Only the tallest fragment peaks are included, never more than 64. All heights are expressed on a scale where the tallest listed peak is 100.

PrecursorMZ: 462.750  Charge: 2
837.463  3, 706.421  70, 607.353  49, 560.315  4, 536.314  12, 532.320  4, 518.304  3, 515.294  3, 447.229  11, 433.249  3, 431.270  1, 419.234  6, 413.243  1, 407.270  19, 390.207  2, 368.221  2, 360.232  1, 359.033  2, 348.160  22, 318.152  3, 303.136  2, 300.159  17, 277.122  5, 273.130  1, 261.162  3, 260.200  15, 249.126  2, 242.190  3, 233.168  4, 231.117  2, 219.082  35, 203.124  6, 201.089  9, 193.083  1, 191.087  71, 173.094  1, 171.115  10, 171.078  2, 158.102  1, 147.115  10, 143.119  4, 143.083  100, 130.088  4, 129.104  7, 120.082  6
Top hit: SMVAEFLK
Estimated probability: 99%
Elemental formula: C42H69N9O12S
Theoretical neutral mass: 923.4786 Da
Matched intensity: 76%
Backbone bonds with an ion: 7 of 7
Protein match: Adenylyl cyclase-associated protein 2 (CAP2, P40123)
Species: Homo sapiens
Neutral mass: 923.485 Da
Residues whose order the peaks leave open: none
Identified fragments:
y1: 147.115
y2: 260.200
y3: 407.270
y4: 536.314
y5: 607.353
y6: 706.421
y7: 837.463
y7²⁺: 419.234
b2: 219.082
b3: 318.152
y1-H2O: 129.104
y1-NH3: 130.088
y2-H2O: 242.190
y4-H2O: 518.304
a2: 191.087
internal VA-CO: 143.119
internal VA: 171.115
internal AE-CO: 173.094
internal AE: 201.089
internal MV-CO: 203.124
internal MV: 231.117
internal FL-CO: 233.168
internal EF-CO: 249.126
internal FL: 261.162
internal EF: 277.122
internal VAE: 300.159
internal AEF: 348.160
internal EFL: 390.207
internal VAEF: 447.229
immonium F: 120.082

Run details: The sample was prepared from Homo sapiens. Fragment ions were generated by HCD.